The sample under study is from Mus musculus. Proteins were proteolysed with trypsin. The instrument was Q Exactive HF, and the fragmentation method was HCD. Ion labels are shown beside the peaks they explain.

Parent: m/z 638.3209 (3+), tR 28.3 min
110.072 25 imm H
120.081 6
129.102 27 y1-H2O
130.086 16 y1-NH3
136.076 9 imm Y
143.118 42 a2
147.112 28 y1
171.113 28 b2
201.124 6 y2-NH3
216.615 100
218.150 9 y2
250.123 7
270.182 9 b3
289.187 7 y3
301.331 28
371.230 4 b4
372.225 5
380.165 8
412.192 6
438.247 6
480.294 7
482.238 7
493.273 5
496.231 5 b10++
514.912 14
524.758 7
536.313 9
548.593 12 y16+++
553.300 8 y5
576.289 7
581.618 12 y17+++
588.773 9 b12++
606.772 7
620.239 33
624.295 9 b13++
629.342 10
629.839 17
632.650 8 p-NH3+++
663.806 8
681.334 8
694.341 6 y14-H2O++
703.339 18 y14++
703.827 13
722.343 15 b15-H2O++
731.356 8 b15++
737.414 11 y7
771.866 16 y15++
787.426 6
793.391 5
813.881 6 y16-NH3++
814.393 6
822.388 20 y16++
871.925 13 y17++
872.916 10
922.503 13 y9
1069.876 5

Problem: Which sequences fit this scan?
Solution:
1) AVVTHSSGN(+0.98)HGQALTYAAK 0.85